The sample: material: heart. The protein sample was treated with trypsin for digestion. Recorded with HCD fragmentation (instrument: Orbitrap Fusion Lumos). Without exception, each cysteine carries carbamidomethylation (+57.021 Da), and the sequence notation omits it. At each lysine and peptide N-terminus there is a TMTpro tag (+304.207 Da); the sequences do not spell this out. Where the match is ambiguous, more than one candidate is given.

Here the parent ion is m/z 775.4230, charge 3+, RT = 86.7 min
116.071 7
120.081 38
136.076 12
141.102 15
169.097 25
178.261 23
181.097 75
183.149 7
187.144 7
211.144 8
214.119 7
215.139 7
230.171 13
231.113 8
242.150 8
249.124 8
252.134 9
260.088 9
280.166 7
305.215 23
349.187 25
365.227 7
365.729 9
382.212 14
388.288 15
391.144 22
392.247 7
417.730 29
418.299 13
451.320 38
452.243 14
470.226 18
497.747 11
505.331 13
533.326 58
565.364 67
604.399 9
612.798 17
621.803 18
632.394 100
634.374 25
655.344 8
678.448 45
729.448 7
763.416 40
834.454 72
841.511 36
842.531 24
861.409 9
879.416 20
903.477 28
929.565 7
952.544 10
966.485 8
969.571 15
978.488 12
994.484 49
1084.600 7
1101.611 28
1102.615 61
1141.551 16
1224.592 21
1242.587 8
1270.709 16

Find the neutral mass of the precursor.
2323.247 Da, where the mass equals 3 times (m/z − 1.00728).

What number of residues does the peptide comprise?
14 residues.

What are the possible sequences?
SIEEACFTLQYLNK
Estimated confidence: 99%

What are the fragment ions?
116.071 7 ?
120.081 38 F immonium
136.076 12 Y immonium
141.102 15 ?
169.097 25 ?
178.261 23 ?
181.097 75 ?
183.149 7 ?
187.144 7 int. TL-CO
211.144 8 ?
214.119 7 ?
215.139 7 int. TL
230.171 13 ?
231.113 8 int. FT-H2O
242.150 8 int. LQ
249.124 8 int. FT
252.134 9 ?
260.088 9 ?
280.166 7 ?
305.215 23 tag ion
349.187 25 ?
365.227 7 ?
365.729 9 ?
382.212 14 ?
388.288 15 ?
391.144 22 ?
392.247 7 b1
417.730 29 ?
418.299 13 ?
451.320 38 y1
452.243 14 ?
470.226 18 ?
497.747 11 ?
505.331 13 b2
533.326 58 ?
565.364 67 y2
604.399 9 ?
612.798 17 ?
621.803 18 ?
632.394 100 ?
634.374 25 b3
655.344 8 ?
678.448 45 y3
729.448 7 ?
763.416 40 b4
834.454 72 b5
841.511 36 y4
842.531 24 ?
861.409 9 ?
879.416 20 ?
903.477 28 ?
929.565 7 ?
952.544 10 y5-NH3
966.485 8 a6
969.571 15 y5
978.488 12 ?
994.484 49 b6
1084.600 7 ?
1101.611 28 ?
1102.615 61 ?
1141.551 16 b7
1224.592 21 b8-H2O
1242.587 8 ?
1270.709 16 ?